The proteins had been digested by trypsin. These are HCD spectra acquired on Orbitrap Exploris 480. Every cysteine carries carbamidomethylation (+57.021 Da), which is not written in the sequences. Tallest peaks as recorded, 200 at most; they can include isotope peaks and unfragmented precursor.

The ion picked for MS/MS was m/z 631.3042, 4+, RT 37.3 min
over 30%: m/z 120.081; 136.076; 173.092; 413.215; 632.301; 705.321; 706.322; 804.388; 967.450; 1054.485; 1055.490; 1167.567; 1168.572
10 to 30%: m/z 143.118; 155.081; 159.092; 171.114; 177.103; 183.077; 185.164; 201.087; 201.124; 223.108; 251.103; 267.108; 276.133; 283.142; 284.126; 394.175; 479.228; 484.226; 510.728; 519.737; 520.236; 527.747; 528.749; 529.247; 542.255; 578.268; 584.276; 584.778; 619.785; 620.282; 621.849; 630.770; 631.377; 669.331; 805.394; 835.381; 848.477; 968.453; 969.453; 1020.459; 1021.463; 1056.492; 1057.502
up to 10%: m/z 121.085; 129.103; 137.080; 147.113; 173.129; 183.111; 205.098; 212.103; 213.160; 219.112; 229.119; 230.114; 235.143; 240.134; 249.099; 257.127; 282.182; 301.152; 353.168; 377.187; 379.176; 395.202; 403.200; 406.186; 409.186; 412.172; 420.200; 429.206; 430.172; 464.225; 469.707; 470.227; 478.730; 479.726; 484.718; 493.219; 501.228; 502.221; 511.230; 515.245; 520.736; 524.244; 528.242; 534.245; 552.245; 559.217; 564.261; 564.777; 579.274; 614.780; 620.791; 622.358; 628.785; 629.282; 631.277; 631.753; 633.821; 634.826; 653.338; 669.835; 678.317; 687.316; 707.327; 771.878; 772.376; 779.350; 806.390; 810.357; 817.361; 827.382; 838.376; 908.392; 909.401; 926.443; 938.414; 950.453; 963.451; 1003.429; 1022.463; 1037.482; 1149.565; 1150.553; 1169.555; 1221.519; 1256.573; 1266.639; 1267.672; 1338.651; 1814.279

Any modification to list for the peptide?
No, nothing to report.

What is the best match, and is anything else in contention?
EATQQHGTQGFAVLSYVYEHEK, 0.99

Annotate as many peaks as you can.
120.081 [imm. F]; 136.076 [imm. Y]; 1054.485 [y(8)]; 705.321 [y(5)]; 1055.490 [y(8) isotope]; 1167.567 [y(9)]; 804.388 [y(6)]; 967.450 [y(7)]; 173.092 [a(2)]; 706.322 [y(5) isotope]; 413.215 [y(3)]; 1168.572 [y(9) isotope]; 805.394 [y(6) isotope]; 1056.492 [y(8) 2nd isotope]; 527.747 [y(8)(2+)]; 183.077 [b(2)-H2O]; 1020.459 [b(10)-H2O]; 968.453 [y(7) isotope]; 542.255 [y(4)]; 584.276 [y(9)(2+)]; 510.728 [b(10)-H2O(2+)]; 143.118 [internal AV-CO]; 223.108 [internal SY-CO]; 284.126 [b(3)-H2O]; 201.124 [internal LS]; 251.103 [internal SY]; 276.133 [internal GFA]; 619.785 [b(12)-H2O(2+)]; 1021.463 [b(10)-H2O isotope]; 283.142 [internal ATQ-H2O]; 520.236 [b(10)(2+) isotope]; 177.103 [internal GF-CO]; 835.381 [b(8)-H2O]; 519.737 [b(10)(2+)]; 484.226 [y(7)(2+)]; 1057.502 [y(8) 3rd isotope]; 185.164 [internal VL-CO]; 201.087 [b(2)]; 267.108 [internal EH]; 669.331 [y(11)(2+)]; 171.114 [internal AV]; 620.282 [b(12)-H2O(2+) isotope]; 969.453 [y(7) 2nd isotope]; 584.778 [y(9)(2+) isotope]; 121.085 [imm. F isotope]; 511.230 [b(10)-H2O(2+) isotope]; 524.244 [y(4)-H2O]; 1266.639 [y(10)]; 205.098 [internal GF]; 230.114 [internal TQ]; 628.785 [b(12)(2+)]; 212.103 [internal TQ-H2O]; 559.217 [internal YEHE]; 213.160 [internal VL]; 1022.463 [b(10)-H2O 2nd isotope]; 687.316 [y(5)-H2O]; 678.317 [b(13)(2+)]; 173.129 [internal LS-CO]; 1150.553 [y(9)-NH3]; 147.113 [y(1)]; 219.112 [internal FA]; 301.152 [internal ATQ]; 669.835 [y(11)(2+) isotope]; 629.282 [b(12)(2+) isotope]; 183.111 [internal LS-H2O]; 1149.565 [y(9)-H2O]; 806.390 [y(6) 2nd isotope]; 249.099 [internal EH-H2O]; 1256.573 [b(12)]; 633.821 [y(10)(2+)]; 137.080 [imm. Y isotope]; 395.202 [y(3)-H2O]; 353.168 [y(5)(2+)]; 430.172 [internal YEH]; 520.736 [b(10)(2+) 2nd isotope]; 129.103 [y(1)-H2O]; 707.327 [y(5) 2nd isotope]; 429.206 [internal ATQQ]

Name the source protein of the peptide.
Nickel-responsive regulator (nikR, P0A6Z8, Escherichia coli), residues 43 to 64.

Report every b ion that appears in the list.
b2, b10, b12 and b13.

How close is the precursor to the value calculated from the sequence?
The theoretical m/z is 631.3041, which gives an error of +0.1 ppm.

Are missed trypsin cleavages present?
Zero.